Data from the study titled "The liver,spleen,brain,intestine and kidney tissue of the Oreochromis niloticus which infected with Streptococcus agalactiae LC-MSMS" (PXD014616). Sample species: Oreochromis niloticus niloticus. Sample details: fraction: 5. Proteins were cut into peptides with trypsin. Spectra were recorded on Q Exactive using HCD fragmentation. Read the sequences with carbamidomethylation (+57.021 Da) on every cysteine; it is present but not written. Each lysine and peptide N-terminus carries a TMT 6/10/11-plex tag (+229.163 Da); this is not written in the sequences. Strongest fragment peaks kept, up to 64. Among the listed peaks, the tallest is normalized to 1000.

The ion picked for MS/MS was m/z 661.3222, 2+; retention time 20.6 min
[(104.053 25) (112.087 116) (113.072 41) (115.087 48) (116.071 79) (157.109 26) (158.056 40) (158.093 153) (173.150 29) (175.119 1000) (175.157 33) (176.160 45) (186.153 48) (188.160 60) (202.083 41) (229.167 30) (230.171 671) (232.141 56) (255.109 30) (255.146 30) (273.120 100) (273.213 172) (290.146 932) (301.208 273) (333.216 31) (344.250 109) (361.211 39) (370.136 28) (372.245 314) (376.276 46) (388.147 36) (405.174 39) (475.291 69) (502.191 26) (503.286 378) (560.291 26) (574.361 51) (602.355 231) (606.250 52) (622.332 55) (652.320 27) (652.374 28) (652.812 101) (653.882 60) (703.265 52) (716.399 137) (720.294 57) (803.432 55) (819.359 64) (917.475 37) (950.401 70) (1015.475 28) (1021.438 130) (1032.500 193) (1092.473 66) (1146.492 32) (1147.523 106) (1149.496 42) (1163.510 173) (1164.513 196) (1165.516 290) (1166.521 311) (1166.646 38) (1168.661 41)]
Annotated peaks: y(1) +R = 175.119, y(2) +D = 290.146, y(3) +D = 405.174, y(5) +SN = 606.250, y(6) +N = 720.294, y(7) +V = 819.359, y(8) +M = 950.401, y(9) +A = 1021.438, b(1) +A = 301.208, b(2) +A = 372.245, b(3) +M = 503.286, b(4) +V = 602.355, b(5) +N = 716.399, b(6) +S = 803.432, b(7) +N = 917.475, b(8) +D = 1032.500, b(9) +D = 1147.523, y(1)-H2O = 157.109, y(1)-NH3 = 158.093, y(2)-NH3 = 273.120, y(3)-NH3 = 388.147, y(4)-NH3 = 502.191, y(6)-NH3 = 703.265, b(8)-NH3 = 1015.475, a(1) = 273.213, a(2) = 344.250, a(3) = 475.291, a(4) = 574.361, prec-H2O^2+ = 652.320, prec-NH3^2+ = 652.812, internal NS = 202.083, Imm-M = 104.053, Imm-R-NH3 = 112.087, cleaved tag = 230.171
Assignment: AAMVNSNDDR - 99%
Modified residues: only the fixed ones
Calculated mass: 1320.6295 Da
Mass error: +0.3 ppm
Intensity explained: 74%
Bond coverage: 9 of 9
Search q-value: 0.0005